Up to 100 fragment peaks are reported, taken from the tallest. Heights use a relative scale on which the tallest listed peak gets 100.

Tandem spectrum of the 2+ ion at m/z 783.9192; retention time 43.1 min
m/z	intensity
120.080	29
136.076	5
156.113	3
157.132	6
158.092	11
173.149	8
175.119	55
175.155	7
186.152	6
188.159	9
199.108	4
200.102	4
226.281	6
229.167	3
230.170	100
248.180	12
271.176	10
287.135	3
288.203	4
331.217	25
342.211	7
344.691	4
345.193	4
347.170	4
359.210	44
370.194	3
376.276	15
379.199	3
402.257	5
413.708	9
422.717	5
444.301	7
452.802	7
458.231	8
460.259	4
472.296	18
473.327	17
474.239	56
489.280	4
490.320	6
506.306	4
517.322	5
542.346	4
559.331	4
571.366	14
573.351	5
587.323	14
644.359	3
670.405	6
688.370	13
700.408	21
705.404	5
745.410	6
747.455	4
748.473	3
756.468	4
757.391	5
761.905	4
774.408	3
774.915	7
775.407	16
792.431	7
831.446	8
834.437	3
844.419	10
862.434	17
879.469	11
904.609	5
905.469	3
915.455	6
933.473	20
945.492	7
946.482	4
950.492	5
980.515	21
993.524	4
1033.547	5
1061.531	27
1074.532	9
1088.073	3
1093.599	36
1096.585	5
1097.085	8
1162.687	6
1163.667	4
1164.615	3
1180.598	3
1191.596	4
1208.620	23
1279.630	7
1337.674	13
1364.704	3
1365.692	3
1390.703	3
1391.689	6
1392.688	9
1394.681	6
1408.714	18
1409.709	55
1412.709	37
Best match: [TMT6plex]-EDITSSAQFALR
Confidence: 99%
Error: -0.9 ppm
Matched intensity: 53%
Bond coverage: 10 of 11
Organism: Homo sapiens
Measured neutral mass: 1565.824 Da
Peaks accounted for: 120.080 [imm. F] | 158.092 [y(1)-NH3] | 175.119 [y(1)] | 200.102 [int(AQ)] | 230.170 [intact tag] | 271.176 [y(2)-NH3] | 287.135 [int(SAQ)] | 288.203 [y(2)] | 331.217 [a(1)] | 342.211 [y(3)-NH3] | 344.691 [y(6)-NH3++] | 347.170 [int(AQF)] | 359.210 [b(1)] | 474.239 [b(2)] | 489.280 [y(4)-NH3] | 506.306 [y(4)] | 559.331 [a(3)] | 587.323 [b(3)] | 688.370 [b(4)] | 705.404 [y(6)] | 757.391 [b(5)-H2O] | 774.915 [precursor-H2O++] | 775.407 [b(5)] | 792.431 [y(7)] | 834.437 [a(6)] | 844.419 [b(6)-H2O] | 862.434 [b(6)] | 879.469 [y(8)] | 915.455 [b(7)-H2O] | 933.473 [b(7)] | 980.515 [y(9)] | 1061.531 [b(8)] | 1093.599 [y(10)] | 1279.630 [b(10)]

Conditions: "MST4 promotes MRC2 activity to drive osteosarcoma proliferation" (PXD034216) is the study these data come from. The sample was sourced from Homo sapiens. Enzyme: trypsin. Measured on Orbitrap Fusion (HCD).